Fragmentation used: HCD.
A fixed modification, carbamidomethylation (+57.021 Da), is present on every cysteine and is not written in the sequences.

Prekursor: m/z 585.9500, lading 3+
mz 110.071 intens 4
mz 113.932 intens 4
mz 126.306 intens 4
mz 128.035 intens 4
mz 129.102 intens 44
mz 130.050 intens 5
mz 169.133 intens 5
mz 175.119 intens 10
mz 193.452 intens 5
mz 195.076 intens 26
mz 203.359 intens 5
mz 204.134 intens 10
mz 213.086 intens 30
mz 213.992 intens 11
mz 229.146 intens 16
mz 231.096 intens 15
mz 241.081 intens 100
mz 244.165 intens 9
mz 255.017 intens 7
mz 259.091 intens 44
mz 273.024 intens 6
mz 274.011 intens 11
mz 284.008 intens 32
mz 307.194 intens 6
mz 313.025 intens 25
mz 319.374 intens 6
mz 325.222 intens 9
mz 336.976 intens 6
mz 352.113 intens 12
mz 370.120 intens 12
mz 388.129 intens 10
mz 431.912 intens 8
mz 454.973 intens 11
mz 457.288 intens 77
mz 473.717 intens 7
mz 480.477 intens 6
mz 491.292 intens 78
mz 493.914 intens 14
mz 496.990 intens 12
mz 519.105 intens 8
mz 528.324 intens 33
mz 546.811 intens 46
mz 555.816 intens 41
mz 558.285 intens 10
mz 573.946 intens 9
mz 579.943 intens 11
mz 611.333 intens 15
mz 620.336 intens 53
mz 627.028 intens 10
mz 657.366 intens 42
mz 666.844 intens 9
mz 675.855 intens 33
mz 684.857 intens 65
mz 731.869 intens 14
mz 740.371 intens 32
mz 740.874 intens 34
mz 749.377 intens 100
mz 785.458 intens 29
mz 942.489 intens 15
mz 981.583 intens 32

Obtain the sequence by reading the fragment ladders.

The precursor is at m/z 585.9500, its charge is 3+, and its neutral mass is 1754.828 Da.

With water plus a proton (19.018) as the starting point, the y ladder from the C-terminus reads:
y1 175.119: +156.101 = R
y ion 457.288: +282.169 = a gap that this step does not resolve
y ion 528.324: +71.036 = A
y ion 657.366: +129.042 = E
y ion 785.458: +128.092 = K
y ion 981.583: +196.125 = a gap that could be P + V
End of the y ladder to MH+: 774.25 = a gap that this step does not resolve

b ions: N-terminus first, starting mass one proton (1.007):
b2 259.091: +258.084 = tentatively E + E
b3 388.129: +129.038 = E

Across the two ladders, b 388.129 to the complement of y 981.583: 387.13 = a gap that this step does not resolve

What the steps support is <gap 258.084>E<gap 387.13><gap 196.125>KEA<gap 282.169>R; they leave the rest open.

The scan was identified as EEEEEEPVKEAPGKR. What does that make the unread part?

Gap 258.084 -> EE (258.085)
Gap 387.13 -> EEE (387.128)
Gap 196.125 -> PV (196.121)
Gap 282.169 -> PGK (282.169)
The whole peptide comes to 1754.832 Da, against 1754.828 measured.

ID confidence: 0.99
Peak labels: y13²⁺ at 749.377, b2-H2O at 241.081, y9²⁺ at 491.292, y4 at 457.288, y12²⁺ at 684.857, y11²⁺ at 620.336, y10-H2O²⁺ at 546.811, b2 at 259.091, y6 at 657.366, y10²⁺ at 555.816, y13-NH3²⁺ at 740.874, y12-H2O²⁺ at 675.855, y5 at 528.324, y13-H2O²⁺ at 740.371, y9 at 981.583, y7 at 785.458, y4²⁺ at 229.146, y11-H2O²⁺ at 611.333, a2 at 231.096, b3-H2O at 370.120, parent-H2O³⁺ at 579.943, y1 at 175.119, b3 at 388.129, PVK internal at 325.222